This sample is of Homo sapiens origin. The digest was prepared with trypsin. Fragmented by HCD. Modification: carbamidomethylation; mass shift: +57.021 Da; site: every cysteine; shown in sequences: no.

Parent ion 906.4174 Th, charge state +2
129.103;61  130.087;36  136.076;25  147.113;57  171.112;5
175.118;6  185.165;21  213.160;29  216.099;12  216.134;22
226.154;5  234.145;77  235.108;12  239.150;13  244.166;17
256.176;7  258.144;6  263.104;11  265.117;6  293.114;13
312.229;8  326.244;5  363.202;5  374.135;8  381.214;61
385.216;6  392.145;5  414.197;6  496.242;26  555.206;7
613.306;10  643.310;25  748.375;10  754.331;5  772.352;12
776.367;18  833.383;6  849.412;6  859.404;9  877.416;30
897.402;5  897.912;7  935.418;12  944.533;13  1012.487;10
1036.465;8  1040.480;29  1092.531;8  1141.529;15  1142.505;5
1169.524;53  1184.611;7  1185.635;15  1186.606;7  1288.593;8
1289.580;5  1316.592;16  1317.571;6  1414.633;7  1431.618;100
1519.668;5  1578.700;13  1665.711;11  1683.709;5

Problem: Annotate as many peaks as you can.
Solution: 147.113 = y1 +K; 234.145 = y2 +S; 381.214 = y3 +F; 496.242 = y4 +D; 643.310 = y5 +F; 772.352 = y6 +E; 935.418 = y7 +Y; 1036.465 = y8 +T; 256.176 = b2 +VR; 385.216 = b3 +E; 613.306 = b5 +NN; 776.367 = b6 +Y; 877.416 = b7 +T; 1040.480 = b8 +Y; 1169.524 = b9 +E; 1316.592 = b10 +F; 1431.618 = b11 +D; 1578.700 = b12 +F; 1665.711 = b13 +S; 129.103 = y1-H2O; 130.087 = y1-NH3; 216.134 = y2-H2O; 363.202 = y3-H2O; 239.150 = b2-NH3; 859.404 = b7-H2O; 748.375 = a6; 1012.487 = a8; 1141.529 = a9; 1288.593 = a10; 235.108 = internal FS; 263.104 = internal FD; 265.117 = internal YT; 293.114 = internal YE; 374.135 = internal EFD-H2O; 392.145 = internal EFD; 555.206 = internal YEFD; 136.076 = immonium Y

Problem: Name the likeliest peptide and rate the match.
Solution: VRENNYTYEFDFSK (prob. 0.99)

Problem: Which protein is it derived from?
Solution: tRNA (guanine(37)-N(1))-methyltransferase (TRMT5, Q32P41), residues 265 to 278.

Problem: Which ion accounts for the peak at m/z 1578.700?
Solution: You are looking at b12 at m/z 1578.700, which corresponds to the first 12 residues (VRENNYTYEFDF), charge 1+.

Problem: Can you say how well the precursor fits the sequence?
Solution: By calculation the m/z is 906.4154, which means an error of +2.2 ppm.